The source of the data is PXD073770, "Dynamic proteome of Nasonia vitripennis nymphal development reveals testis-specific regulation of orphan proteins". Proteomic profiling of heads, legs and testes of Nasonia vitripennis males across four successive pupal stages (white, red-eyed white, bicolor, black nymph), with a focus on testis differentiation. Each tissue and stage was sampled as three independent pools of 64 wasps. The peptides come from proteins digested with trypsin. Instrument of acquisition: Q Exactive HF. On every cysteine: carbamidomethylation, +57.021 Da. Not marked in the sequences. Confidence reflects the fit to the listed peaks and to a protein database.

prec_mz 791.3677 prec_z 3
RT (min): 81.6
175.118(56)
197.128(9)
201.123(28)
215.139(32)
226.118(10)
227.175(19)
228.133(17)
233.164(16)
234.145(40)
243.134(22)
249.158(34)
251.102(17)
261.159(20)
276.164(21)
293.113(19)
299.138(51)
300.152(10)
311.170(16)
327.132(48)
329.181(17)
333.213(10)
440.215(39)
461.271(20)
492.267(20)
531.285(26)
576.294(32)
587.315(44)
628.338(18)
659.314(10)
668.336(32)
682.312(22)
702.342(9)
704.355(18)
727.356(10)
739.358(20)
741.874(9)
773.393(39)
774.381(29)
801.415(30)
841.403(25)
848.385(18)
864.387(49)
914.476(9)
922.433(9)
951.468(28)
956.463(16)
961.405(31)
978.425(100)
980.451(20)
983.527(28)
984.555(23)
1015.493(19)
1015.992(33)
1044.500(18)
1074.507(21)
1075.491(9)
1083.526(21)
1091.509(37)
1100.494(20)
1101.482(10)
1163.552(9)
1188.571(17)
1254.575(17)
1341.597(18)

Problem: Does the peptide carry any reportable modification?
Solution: No modifications to list.

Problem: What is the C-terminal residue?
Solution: Lysine, written K.

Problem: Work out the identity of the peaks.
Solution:
234.145	y2
299.138	a2
300.152	LAD internal
327.132	b2
333.213	y3
440.215	b3
461.271	y4
576.294	y5
704.355	y6
739.358	b6
864.387	y7
961.405	y8-NH3
978.425	y8
1091.509	y9
1100.494	b9-H2O
1254.575	y10
1341.597	y11

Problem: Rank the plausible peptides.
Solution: YYLLADYESYINCQDQVSK
P(correct): 0.90